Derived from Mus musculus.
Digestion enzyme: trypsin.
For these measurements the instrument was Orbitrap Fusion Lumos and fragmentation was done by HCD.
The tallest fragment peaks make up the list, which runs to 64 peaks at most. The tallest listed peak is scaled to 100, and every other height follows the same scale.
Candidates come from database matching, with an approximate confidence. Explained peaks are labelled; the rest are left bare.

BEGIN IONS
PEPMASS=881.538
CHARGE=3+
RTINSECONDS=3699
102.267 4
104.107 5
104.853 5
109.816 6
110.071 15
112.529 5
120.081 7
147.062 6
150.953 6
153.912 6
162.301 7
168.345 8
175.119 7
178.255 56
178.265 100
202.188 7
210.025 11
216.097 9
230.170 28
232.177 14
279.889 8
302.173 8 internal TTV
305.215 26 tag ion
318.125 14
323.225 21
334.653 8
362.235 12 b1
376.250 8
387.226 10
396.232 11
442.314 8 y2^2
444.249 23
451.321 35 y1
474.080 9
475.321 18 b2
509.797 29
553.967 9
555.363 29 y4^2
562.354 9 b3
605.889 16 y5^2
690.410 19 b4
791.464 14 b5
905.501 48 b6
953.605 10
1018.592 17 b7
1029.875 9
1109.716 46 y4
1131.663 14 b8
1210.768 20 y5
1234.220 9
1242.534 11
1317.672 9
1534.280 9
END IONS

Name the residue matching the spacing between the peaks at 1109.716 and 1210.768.
Observed difference: 101.052. Matching residue: threonine (T). Residue mass: 101.048.

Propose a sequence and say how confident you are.
[TMTpro]-GISQTNLITTVTPEK[TMTpro]K[TMTpro]
Conf.: 99%
Close rivals: n/a

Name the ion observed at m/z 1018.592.
The ion b7 gives the peak at m/z 1018.592; it corresponds to the first 7 residues (GISQTNL), charge 1+.

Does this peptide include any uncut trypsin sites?
The missed-cleavage count is 1, with no cut after K15.